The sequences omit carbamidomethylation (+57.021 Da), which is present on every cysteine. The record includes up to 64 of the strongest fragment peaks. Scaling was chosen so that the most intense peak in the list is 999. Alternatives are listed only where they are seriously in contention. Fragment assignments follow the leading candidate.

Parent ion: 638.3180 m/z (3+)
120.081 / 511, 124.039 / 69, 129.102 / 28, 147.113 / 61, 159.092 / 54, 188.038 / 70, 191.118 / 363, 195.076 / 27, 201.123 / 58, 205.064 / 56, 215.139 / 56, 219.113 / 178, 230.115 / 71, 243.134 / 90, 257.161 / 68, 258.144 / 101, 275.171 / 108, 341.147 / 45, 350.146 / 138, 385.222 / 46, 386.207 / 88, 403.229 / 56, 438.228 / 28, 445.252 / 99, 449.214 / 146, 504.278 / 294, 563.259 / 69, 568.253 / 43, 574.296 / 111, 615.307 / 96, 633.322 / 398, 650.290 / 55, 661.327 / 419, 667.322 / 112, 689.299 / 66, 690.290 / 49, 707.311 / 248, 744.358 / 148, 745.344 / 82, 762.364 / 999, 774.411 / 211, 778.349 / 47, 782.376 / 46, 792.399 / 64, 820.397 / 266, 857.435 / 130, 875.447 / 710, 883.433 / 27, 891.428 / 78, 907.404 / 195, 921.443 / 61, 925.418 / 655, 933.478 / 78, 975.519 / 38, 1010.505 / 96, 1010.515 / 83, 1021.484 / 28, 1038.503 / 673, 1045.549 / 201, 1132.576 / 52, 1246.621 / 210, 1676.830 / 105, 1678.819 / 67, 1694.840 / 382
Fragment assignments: 147.113 (y(1)), 275.171 (y(2)), 403.229 (y(3)), 504.278 (y(4)), 633.322 (y(5)), 762.364 (y(6)), 875.447 (y(7)), 438.228 (y(7)++), 1045.549 (y(9)), 1132.576 (y(10)), 1246.621 (y(11)), 1694.840 (y(15)), 883.433 (y(16)++), 219.113 (b(2)), 568.253 (b(5)), 667.322 (b(6)), 925.418 (b(9)), 1038.503 (b(10)), 129.102 (y(1)-H2O), 257.161 (y(2)-H2O), 258.144 (y(2)-NH3), 385.222 (y(3)-H2O), 386.207 (y(3)-NH3), 615.307 (y(5)-H2O), 744.358 (y(6)-H2O), 745.344 (y(6)-NH3), 857.435 (y(7)-H2O), 1676.830 (y(15)-H2O), 907.404 (b(9)-H2O), 1021.484 (b(10)-NH3), 191.118 (a(2)), 1010.505 (a(10)), 215.139 (internal IE-CO), 230.115 (internal TQ), 243.134 (internal IE), 350.146 (internal PDH), 449.214 (internal PDHV), 563.259 (internal PDHVN), 650.290 (internal PDHVNS), 120.081 (imm(F))
Suggested sequence: FAPDHVNSGIIEETQQK
Estimated probability: 0.99
Molecular formula: C83H129N23O29
Calculated monoisotopic mass: 1911.9327 Da
Share of listed intensity explained: 77%
Bond coverage: 14 of 16
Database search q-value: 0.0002
From protein: U3 small nucleolar RNA-associated protein 15 homolog (LOC113503517, A0A7E5WMH5)
Location: 338-354
Organism: Trichoplusia ni
Precursor neutral mass: 1911.932 Da
Stretches of unproven order: P3-H5

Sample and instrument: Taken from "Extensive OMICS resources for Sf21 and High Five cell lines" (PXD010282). The study's record names Spodoptera frugiperda and Trichoplusia ni. Sample conditions: strain: High Five; material: cells; extract: tryptic peptides, high pH reversed-phase prefractionated; method: MaxQuant Andromeda peak list, HCD FTMS. enzyme=trypsin. Charge deconvolution was applied to those fragments whose charge was readable.